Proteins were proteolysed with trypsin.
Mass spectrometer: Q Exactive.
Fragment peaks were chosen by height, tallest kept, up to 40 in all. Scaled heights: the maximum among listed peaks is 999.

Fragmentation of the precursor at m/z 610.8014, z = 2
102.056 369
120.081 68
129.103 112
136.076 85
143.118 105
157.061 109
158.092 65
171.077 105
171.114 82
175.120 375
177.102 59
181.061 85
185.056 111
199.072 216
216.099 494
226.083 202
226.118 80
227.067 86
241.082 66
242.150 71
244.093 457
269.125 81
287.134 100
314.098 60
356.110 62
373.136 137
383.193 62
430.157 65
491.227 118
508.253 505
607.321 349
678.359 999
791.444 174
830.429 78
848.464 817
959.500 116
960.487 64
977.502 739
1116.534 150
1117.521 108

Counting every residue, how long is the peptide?
Number of residues: 11.

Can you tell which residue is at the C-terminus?
That is arginine (R).

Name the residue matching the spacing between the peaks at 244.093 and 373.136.
Between the peaks lies a gap of 129.043, matching glutamate (E), for which the residue mass is 129.043.

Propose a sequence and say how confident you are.
NEEGIAVGFER [firm]

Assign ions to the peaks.
  175.120 y1
  508.253 y4
  607.321 y5
  678.359 y6
  791.444 y7
  848.464 y8
  977.502 y9
  244.093 b2
  373.136 b3
  430.157 b4
  158.092 y1-NH3
  287.134 y2-NH3
  491.227 y4-NH3
  959.500 y9-H2O
  960.487 y9-NH3
  226.083 b2-H2O
  227.067 b2-NH3
  356.110 b3-NH3
  216.099 a2
  143.118 internal-GI-CO
  171.114 internal-GI
  242.150 internal-GIA
  102.056 immonium E
  120.081 immonium F

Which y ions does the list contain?
y1, y4, y5, y6, y7, y8 and y9.

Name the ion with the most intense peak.
Peak m/z 678.359 -> y6: the last 6 residues (AVGFER), charge 1+.

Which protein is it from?
Formate acetyltransferase (pflB, A0AAE6IX37, Treponema phagedenis), residues 540 to 550.

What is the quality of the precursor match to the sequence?
Calculated m/z: 610.7989; error: +4.0 ppm.